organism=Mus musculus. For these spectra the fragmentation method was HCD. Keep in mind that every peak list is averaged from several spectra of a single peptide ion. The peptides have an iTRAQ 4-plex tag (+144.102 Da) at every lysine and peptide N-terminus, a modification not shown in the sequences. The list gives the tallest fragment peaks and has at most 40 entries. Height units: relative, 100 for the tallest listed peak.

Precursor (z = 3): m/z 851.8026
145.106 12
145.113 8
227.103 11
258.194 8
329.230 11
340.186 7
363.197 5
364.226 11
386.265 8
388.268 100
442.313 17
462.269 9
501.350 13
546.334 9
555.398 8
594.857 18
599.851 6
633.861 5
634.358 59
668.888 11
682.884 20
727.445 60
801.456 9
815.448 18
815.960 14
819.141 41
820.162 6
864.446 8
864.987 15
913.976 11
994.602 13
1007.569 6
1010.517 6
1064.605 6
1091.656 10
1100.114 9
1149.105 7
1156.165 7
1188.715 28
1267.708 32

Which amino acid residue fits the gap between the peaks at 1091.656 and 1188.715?
The observed gap, 97.059, agrees with the residue mass of proline (P), 97.053.

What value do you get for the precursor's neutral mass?
Applying (m/z − 1.00728) × 3 yields 2552.386 Da.

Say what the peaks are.
* 388.268 = y2
* 727.445 = y5
* 634.358 = b10-H3PO4++
* 819.141 = parent-H3PO4+++
* 1267.708 = b10-H3PO4
* 1188.715 = y10
* 682.884 = b11-H3PO4++
* 815.448 = b14-H3PO4++
* 594.857 = y10++
* 442.313 = b3
* 864.987 = b15-H3PO4++
* 815.960 = b14-H3PO4++ M+1
* 501.350 = y3
* 994.602 = y8
* 145.106 = cleaved tag
* 364.226 = y5++
* 329.230 = b2
* 227.103 = int PE
* 913.976 = b15++
* 1091.656 = y9
* 462.269 = int PPPAV
* 546.334 = y9++
* 555.398 = b4
* 258.194 = b1
* 864.446 = b14++
* 340.186 = int PEI
* 599.851 = b9++
* 1007.569 = y17-H3PO4++
* 363.197 = int PPPA

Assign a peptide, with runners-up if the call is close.
IAIITQREES[+79.9663]PPPAVPEIPK 0.99

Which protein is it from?
Titin (Ttn, A2ASS6), residues 10272 to 10291.